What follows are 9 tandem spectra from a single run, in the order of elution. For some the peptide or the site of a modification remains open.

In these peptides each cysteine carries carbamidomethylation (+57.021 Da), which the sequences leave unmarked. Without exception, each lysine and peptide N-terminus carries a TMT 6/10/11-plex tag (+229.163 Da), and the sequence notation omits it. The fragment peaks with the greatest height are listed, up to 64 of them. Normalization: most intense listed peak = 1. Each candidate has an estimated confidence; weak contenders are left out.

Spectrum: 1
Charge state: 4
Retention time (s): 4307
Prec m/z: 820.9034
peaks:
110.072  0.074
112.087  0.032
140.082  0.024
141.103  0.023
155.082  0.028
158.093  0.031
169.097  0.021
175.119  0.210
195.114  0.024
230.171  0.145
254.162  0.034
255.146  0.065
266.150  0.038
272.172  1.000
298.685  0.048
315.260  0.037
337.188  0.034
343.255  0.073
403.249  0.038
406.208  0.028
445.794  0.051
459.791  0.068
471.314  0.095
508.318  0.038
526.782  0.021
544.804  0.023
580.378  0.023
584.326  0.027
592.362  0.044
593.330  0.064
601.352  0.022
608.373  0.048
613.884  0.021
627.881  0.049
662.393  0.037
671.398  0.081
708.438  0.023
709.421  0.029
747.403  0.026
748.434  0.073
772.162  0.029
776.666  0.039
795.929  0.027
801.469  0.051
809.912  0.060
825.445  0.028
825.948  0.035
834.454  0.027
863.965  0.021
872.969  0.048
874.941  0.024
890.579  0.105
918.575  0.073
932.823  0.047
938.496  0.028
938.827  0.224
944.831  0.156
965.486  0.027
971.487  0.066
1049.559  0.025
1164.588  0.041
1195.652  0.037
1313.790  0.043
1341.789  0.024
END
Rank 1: LQHTGPADDGATRS[Phospho]PS[Phospho]IDSIQKDPR
Assignment confidence: low, 40%
Could also be: LQHTGPADDGATRS[Phospho]PSIDS[Phospho]IQKDPR [very low, 35%]; LQHTGPADDGAT[Phospho]RSPS[Phospho]IDSIQKDPR [very low, 5%]
The site of the modification is ambiguous.
Fragment ions for the first candidate:
- 175.119: y1
- 272.172: y2
- 343.255: b1
- 471.314: b2
- 608.373: b3
- 709.421: b4
- 1049.559: b8
- 1164.588: b9
- 158.093: y1-17
- 254.162: y2-18
- 255.146: y2-17
- 748.434: b5-18
- 809.912: b14-98(2+)
- 315.260: a1
- 580.378: a3
- 141.103: int(PA-28)
- 155.082: int(GP)
- 169.097: int(PA)
- 601.352: int(QKD)
- 110.072: imm. H
- 112.087: imm. R-17
- 230.171: tag ion

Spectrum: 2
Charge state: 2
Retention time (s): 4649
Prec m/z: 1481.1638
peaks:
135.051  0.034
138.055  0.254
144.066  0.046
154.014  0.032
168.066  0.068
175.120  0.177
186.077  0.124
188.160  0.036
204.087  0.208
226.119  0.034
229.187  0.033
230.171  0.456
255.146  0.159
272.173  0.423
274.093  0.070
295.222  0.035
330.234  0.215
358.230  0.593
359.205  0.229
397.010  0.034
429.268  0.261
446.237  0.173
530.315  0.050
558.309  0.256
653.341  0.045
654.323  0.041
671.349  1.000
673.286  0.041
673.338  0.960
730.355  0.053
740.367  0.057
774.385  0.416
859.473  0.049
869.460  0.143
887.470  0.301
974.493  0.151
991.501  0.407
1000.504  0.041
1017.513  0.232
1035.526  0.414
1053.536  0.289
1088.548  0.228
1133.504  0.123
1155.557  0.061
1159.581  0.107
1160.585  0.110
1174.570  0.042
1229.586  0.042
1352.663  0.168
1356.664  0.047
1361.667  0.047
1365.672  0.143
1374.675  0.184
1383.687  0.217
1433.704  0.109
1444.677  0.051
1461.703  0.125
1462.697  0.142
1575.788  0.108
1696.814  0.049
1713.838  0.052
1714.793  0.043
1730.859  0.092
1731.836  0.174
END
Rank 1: QAEDTISNASSQLSS[Phospho]PPTS[Phospho]PQSSPR
Assignment confidence: fairly high, 90%
Could also be: QAEDTISNASSQLS[Phospho]SPPTS[Phospho]PQSSPR [very low, 5%]
The site of the modification is ambiguous.
Fragment ions for the first candidate:
- 175.120: y1
- 272.173: y2
- 359.205: y3
- 446.237: y4
- 671.349: y6
- 1133.504: y10
- 358.230: b1
- 429.268: b2
- 558.309: b3
- 673.338: b4
- 774.385: b5
- 887.470: b6
- 1088.548: b8
- 1159.581: b9
- 1461.703: b12
- 255.146: y2-17
- 653.341: y6-18
- 654.323: y6-17
- 740.367: y7-98
- 1035.526: y10-98
- 869.460: b6-18
- 1229.586: b10-17
- 1444.677: b12-17
- 1730.859: b15-98
- 330.234: a1
- 530.315: a3
- 859.473: a6
- 1433.704: a12
- 226.119: int(PQ)
- 230.171: tag ion
- 1160.585: b9 13C
- 1462.697: b12 13C

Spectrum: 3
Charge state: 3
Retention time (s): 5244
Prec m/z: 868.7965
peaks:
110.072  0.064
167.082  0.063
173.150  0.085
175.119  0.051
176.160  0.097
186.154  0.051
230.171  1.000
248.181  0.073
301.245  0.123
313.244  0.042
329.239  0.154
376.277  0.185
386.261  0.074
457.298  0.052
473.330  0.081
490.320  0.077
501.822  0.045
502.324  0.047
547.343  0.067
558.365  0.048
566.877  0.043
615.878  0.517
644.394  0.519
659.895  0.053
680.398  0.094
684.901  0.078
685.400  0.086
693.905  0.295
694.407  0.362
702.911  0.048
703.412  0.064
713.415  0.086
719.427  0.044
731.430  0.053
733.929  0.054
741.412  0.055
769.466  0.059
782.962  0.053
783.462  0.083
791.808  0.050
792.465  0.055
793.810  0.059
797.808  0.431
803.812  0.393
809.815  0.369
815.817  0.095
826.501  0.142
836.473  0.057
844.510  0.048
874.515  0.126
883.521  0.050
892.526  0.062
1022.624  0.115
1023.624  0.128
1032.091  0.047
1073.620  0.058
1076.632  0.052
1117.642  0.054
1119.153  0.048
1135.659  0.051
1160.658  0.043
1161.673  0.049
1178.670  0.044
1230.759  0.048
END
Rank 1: VGASTKLDSS[Phospho]PVLS[Phospho]PGNK
Assignment confidence: fairly high, 85%
Could also be: VGASTKLDS[Phospho]SPVLS[Phospho]PGNK [very low, 15%]
The site of the modification is ambiguous.
Fragment ions for the first candidate:
- 376.277: y1
- 490.320: y2
- 547.343: y3
- 644.394: y4
- 329.239: b1
- 386.261: b2
- 457.298: b3
- 501.822: b6(2+)
- 558.365: b7(2+)
- 1230.759: b8
- 615.878: b8(2+)
- 713.415: y5-98
- 826.501: y6-98
- 1022.624: y8-98
- 693.905: b10-98(2+)
- 301.245: a1
- 230.171: tag ion
- 502.324: b6(2+) 13C
- 694.407: b10-98(2+) 13C
- 1023.624: y8-98 13C

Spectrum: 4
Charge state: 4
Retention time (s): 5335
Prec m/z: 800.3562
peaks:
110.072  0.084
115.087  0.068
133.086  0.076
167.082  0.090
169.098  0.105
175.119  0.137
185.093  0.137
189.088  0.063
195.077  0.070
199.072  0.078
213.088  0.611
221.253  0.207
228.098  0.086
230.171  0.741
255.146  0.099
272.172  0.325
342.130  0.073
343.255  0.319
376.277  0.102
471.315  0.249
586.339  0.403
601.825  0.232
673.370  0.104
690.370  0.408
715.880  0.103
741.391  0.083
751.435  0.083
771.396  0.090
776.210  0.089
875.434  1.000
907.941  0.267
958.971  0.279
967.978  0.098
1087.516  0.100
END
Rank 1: LQDSSDPDTGS[Phospho]EEEVSSRLS[Phospho]PPHSPR
Assignment confidence: low, 40%
Could also be: LQDSSDPDT[Phospho]GSEEEVSSRLS[Phospho]PPHSPR [very low, 25%]; LQDSSDPDTGS[Phospho]EEEVSS[Phospho]RLSPPHSPR [very low, 10%]; LQDSSDPDTGS[Phospho]EEEVS[Phospho]SRLSPPHSPR [very low, 5%]
The site of the modification is ambiguous.
Fragment ions for the first candidate:
- 175.119: y1
- 272.172: y2
- 690.370: y6
- 343.255: b1
- 471.315: b2
- 586.339: b3
- 673.370: b4
- 875.434: b6
- 1087.516: b8
- 255.146: y2-17
- 601.825: y11-98(2+)
- 715.880: y13-98(2+)
- 167.082: int(SP-18)
- 185.093: int(SP)
- 213.088: int(DP)
- 110.072: imm. H
- 230.171: tag ion

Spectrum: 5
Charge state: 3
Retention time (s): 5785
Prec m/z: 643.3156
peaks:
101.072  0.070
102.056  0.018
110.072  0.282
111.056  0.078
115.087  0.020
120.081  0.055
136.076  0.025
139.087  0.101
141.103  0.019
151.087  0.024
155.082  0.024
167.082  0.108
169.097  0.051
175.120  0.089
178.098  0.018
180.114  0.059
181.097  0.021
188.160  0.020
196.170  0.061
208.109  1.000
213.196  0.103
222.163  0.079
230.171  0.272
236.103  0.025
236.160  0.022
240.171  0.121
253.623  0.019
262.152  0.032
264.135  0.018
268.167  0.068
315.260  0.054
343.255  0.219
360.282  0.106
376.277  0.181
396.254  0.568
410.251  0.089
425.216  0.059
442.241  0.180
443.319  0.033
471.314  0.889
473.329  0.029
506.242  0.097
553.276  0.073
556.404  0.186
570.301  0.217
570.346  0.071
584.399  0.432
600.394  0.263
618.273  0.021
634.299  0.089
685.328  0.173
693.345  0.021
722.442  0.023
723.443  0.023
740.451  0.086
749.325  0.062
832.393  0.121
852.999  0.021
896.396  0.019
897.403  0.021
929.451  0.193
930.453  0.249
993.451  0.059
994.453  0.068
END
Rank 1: LQISS[Phospho]PPFDQPM[Oxidation]SR
Assignment confidence: fairly high, 90%
Could also be: LQIS[Phospho]SPPFDQPM[Oxidation]SR [very low, 10%]
The site of the modification is ambiguous.
Fragment ions for the first candidate:
- 175.120: y1
- 262.152: y2
- 506.242: y4
- 253.623: y4(2+)
- 634.299: y5
- 749.325: y6
- 896.396: y7
- 993.451: y8
- 343.255: b1
- 471.314: b2
- 584.399: b3
- 442.241: y4-64
- 570.301: y5-64
- 685.328: y6-64
- 832.393: y7-64
- 929.451: y8-64
- 740.451: b5-98
- 315.260: a1
- 443.319: a2
- 556.404: a3
- 101.072: imm. Q
- 120.081: imm. F
- 230.171: tag ion
- 897.403: y7 13C
- 994.453: y8 13C

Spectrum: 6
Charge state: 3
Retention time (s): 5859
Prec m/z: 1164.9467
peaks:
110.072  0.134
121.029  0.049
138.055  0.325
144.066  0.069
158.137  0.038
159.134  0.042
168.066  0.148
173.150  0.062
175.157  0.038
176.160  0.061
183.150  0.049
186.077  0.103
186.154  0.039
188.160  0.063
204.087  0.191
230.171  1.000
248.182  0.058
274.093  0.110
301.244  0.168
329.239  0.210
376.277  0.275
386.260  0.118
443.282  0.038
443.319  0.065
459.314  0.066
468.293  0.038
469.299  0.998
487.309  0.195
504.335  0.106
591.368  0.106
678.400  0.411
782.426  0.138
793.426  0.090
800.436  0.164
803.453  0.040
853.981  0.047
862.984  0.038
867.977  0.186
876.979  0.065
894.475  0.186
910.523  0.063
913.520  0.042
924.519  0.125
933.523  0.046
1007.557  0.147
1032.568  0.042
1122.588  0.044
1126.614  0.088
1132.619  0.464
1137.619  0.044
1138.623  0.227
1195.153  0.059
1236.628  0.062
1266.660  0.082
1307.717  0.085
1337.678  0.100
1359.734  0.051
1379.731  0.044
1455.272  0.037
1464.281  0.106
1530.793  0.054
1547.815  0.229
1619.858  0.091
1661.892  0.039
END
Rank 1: VGTPTDIHS[Phospho]EKELPITNDITDSSQK
Assignment confidence: fairly high, 95%
Fragment ions:
- 376.277: y1
- 504.335: y2
- 591.368: y3
- 678.400: y4
- 793.426: y5
- 894.475: y6
- 1007.557: y7
- 1122.588: y8
- 1236.628: y9
- 1337.678: y10
- 1547.815: y12
- 1138.623: y16(2+)
- 329.239: b1
- 386.260: b2
- 487.309: b3
- 800.436: b6
- 913.520: b7
- 1530.793: y12-17
- 469.299: b3-18
- 782.426: b6-18
- 1032.568: b8-18
- 803.453: b11-98(2+)
- 867.977: b12-98(2+)
- 924.519: b13-98(2+)
- 301.244: a1
- 459.314: a3
- 110.072: imm. H
- 230.171: tag ion

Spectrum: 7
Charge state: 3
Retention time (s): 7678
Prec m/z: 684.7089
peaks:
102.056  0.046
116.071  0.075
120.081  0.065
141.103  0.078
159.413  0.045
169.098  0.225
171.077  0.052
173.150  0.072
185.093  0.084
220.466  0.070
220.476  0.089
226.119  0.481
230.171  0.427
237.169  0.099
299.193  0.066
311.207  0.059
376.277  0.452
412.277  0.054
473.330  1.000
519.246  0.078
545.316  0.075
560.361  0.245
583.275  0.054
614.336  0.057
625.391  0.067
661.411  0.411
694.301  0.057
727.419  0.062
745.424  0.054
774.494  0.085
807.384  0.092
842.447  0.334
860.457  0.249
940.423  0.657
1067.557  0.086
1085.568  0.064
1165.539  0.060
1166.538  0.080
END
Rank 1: S[Phospho]LDSLDPAGLLTSPK
Assignment confidence: low, 50%
Could also be: SLDS[Phospho]LDPAGLLTSPK [low, 45%]
The site of the modification is ambiguous.
Fragment ions for the first candidate:
- 376.277: y1
- 473.330: y2
- 237.169: y2(2+)
- 560.361: y3
- 661.411: y4
- 774.494: y5
- 940.423: b6
- 1165.539: b9
- 412.277: b2-98
- 614.336: b4-98
- 694.301: b4-18
- 727.419: b5-98
- 807.384: b5-18
- 842.447: b6-98
- 1067.557: b9-98
- 141.103: int(PA-28)
- 169.098: int(PA)
- 185.093: int(SP)
- 226.119: int(PAG)
- 230.171: tag ion
- 1166.538: b9 13C

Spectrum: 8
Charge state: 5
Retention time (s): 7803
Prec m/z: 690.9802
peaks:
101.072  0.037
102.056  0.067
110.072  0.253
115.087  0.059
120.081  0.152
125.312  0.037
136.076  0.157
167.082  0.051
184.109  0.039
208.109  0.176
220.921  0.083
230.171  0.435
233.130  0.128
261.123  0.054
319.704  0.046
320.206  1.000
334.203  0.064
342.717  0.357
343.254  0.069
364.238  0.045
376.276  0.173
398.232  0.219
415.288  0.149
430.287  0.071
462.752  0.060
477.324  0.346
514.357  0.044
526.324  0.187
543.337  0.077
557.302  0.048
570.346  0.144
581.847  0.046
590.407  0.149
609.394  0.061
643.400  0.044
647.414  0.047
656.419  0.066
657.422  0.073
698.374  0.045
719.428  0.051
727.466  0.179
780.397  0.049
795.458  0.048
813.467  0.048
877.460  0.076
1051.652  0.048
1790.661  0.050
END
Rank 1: LSAS[Phospho]PQEVGKPYLESFQPNLHITK
Assignment confidence: fairly high, 90%
Fragment ions:
- 376.276: y1
- 477.324: y2
- 590.407: y3
- 727.466: y4
- 364.238: y4(2+)
- 1051.652: y7
- 526.324: y7(2+)
- 343.254: b1
- 430.287: b2
- 581.847: y8-17(2+)
- 570.346: b4-98
- 795.458: b6-98
- 719.428: b10-98(2+)
- 514.357: int(VGK)
- 643.400: int(EVGK)
- 101.072: imm. Q
- 102.056: imm. E
- 110.072: imm. H
- 120.081: imm. F
- 136.076: imm. Y
- 230.171: tag ion

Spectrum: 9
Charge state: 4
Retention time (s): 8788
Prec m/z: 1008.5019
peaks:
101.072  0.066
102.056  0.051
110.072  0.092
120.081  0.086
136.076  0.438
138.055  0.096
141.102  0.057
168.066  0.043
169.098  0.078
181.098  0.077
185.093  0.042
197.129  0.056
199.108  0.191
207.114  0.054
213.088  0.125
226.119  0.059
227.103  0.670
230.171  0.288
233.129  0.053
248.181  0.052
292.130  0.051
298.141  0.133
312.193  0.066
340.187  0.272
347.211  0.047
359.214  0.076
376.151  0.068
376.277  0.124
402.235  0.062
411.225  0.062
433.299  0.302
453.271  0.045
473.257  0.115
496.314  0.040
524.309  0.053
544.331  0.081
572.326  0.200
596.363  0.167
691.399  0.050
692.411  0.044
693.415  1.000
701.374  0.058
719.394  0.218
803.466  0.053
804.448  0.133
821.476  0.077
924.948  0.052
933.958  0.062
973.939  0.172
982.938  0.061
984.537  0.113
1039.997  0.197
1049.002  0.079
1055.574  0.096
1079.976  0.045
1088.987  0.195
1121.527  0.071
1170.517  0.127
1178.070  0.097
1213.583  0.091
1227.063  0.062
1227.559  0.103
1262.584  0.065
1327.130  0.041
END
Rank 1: ENVFPGS[Phospho]TTRTFCGTPDYIAPEIIAYQPYGK
Assignment confidence: low, 40%
Could also be: ENVFPGST[Phospho]TRTFCGTPDYIAPEIIAYQPYGK [very low, 20%]; ENVFPGSTT[Phospho]RTFCGTPDYIAPEIIAYQPYGK [very low, 15%]; ENVFPGSTTRT[Phospho]FCGTPDYIAPEIIAYQPYGK [very low, 15%]
The site of the modification is ambiguous.
Fragment ions for the first candidate:
- 376.277: y1
- 433.299: y2
- 596.363: y3
- 693.415: y4
- 347.211: y4(2+)
- 821.476: y5
- 984.537: y6
- 1055.574: y7
- 359.214: b1
- 473.257: b2
- 572.326: b3
- 719.394: b4
- 982.938: b15(2+)
- 1088.987: b17(2+)
- 1170.517: b18(2+)
- 1227.063: b19(2+)
- 1262.584: b20(2+)
- 804.448: y5-17
- 933.958: b15-98(2+)
- 973.939: b15-18(2+)
- 1039.997: b17-98(2+)
- 1079.976: b17-18(2+)
- 1121.527: b18-98(2+)
- 1178.070: b19-98(2+)
- 1213.583: b20-98(2+)
- 544.331: a3
- 691.399: a4
- 141.102: int(AP-28)
- 169.098: int(AP)
- 181.098: int(TP-18)
- 185.093: int(PD-28)
- 199.108: int(TP)
- 213.088: int(PD)
- 226.119: int(QP)
- 227.103: int(PE)
- 292.130: int(YQ)
- 298.141: int(APE)
- 340.187: int(PEI)
- 376.151: int(PDY)
- 411.225: int(IAPE)
- 453.271: int(PEII)
- 524.309: int(PEIIA)
- 101.072: imm. Q
- 102.056: imm. E
- 120.081: imm. F
- 136.076: imm. Y
- 230.171: tag ion
- 1227.559: b19(2+) 13C

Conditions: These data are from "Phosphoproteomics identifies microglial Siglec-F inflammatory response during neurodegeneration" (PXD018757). The biological source of the sample is Mus musculus. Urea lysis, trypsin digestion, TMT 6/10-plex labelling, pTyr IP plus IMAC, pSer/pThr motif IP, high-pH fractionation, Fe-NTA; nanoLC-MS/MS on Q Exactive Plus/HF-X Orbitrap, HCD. Experimental condition: method: TMT labelled, phosphopeptide enrichment, LC-MS/MS. Enzyme: trypsin. Fragmentation by HCD.